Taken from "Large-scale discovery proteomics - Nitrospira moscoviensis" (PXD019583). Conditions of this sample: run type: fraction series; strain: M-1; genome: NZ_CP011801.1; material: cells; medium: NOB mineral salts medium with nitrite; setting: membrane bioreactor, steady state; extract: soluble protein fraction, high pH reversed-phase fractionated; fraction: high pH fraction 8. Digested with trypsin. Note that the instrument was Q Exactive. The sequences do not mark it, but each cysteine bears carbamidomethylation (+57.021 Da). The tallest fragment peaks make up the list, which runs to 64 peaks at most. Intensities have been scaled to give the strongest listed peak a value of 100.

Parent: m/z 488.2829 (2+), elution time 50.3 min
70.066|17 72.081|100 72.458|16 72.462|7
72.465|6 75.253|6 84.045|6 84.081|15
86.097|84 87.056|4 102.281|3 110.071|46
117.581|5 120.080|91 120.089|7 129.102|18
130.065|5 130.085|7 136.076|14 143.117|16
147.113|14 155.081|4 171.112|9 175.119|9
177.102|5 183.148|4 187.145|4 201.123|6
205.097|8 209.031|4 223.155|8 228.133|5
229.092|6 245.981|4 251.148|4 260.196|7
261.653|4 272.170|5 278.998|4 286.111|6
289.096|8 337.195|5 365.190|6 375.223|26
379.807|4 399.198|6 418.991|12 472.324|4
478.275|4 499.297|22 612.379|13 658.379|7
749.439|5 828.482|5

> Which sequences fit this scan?
1) FGINNGILK | almost certain, 99%

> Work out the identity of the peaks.
| m/z | ion |
|---|---|
| 147.11 | y1 |
| 260.20 | y2 |
| 658.38 | y6 |
| 828.48 | y8 |
| 205.10 | b2 |
| 129.10 | y1-H2O |
| 130.09 | y1-NH3 |
| 177.10 | a2 |
| 286.11 | int(NNG) |
| 399.20 | int(GINN) |
| 84.08 | Imm-K-NH3 |
| 86.10 | Imm-L/I |
| 87.06 | Imm-N |
| 120.08 | Imm-F |

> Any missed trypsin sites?
None.

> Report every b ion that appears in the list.
b2.

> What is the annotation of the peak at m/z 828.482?
Peak at m/z 828.482, assigned y8: the last 8 residues (GINNGILK), charge 1+.